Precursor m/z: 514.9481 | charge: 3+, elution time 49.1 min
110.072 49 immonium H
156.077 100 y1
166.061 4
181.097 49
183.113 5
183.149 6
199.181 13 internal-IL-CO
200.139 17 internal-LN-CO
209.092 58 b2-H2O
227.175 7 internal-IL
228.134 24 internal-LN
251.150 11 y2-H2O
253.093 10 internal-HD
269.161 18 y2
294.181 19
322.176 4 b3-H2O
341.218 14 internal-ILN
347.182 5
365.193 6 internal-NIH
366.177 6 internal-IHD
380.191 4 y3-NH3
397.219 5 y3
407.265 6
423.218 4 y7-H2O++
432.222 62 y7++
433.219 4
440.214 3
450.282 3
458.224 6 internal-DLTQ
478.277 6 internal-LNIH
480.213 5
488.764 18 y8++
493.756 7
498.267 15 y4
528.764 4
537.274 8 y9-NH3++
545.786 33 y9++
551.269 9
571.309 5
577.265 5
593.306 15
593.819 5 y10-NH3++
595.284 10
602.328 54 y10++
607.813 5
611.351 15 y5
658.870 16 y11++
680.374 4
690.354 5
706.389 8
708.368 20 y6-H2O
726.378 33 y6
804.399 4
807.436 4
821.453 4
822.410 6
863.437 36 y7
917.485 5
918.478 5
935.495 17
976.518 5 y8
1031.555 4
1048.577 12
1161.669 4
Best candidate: EPILNIHDLTQIH (0.99)
Modifications: none; Chemical formula: C69H111N19O21; Precursor mass error: +1.5 ppm; Explained intensity: 73%; Bonds covered: 11 of 12; From protein: Proteasome activator complex subunit 3 (PSME3, P61289); Organism: Homo sapiens; Neutral mass: 1541.822 Da

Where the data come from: The specimen is from Homo sapiens. Fragmentation used: HCD.